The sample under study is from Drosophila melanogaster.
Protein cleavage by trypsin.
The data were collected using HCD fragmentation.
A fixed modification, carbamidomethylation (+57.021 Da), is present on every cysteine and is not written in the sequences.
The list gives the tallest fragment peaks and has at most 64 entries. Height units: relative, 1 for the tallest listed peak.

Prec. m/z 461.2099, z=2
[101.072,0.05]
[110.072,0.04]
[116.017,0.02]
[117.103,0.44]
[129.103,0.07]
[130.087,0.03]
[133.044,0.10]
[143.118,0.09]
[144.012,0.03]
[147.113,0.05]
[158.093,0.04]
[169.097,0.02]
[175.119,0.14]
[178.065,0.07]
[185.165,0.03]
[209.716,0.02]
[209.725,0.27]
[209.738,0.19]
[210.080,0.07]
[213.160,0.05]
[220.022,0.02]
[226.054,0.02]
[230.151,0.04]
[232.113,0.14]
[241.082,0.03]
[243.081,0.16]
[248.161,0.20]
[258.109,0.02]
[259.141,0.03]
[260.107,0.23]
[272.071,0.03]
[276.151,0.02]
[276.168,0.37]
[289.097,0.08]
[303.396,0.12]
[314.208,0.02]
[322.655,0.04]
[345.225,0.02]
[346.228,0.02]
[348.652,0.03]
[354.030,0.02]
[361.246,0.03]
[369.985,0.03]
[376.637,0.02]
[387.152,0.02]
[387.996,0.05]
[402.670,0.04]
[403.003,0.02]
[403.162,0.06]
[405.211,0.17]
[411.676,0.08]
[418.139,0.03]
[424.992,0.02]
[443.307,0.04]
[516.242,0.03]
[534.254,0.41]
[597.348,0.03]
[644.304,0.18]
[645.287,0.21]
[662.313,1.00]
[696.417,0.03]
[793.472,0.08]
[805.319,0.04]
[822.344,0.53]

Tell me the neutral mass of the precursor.
It is 920.405 Da, since (m/z − 1.00728) × 2 gives that value.

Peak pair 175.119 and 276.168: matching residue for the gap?
Delta = 101.049; match: threonine (T) (residue mass 101.048).

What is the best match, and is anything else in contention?
VCQEETR [firm, 99%]

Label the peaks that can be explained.
175.119 (y1) | 276.168 (y2) | 405.211 (y3) | 534.254 (y4) | 662.313 (y5) | 822.344 (y6) | 411.676 (y6^2) | 260.107 (b2) | 158.093 (y1-17) | 259.141 (y2-17) | 516.242 (y4-18) | 644.304 (y5-18) | 645.287 (y5-17) | 322.655 (y5-18^2) | 805.319 (y6-17) | 402.670 (y6-18^2) | 403.162 (y6-17^2) | 232.113 (a2) | 258.109 (internal QE) | 289.097 (internal CQ) | 387.152 (internal QEE) | 418.139 (internal CQE) | 101.072 (Imm-Q) | 133.044 (Imm-C(cam))

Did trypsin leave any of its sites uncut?
Missed sites: 0.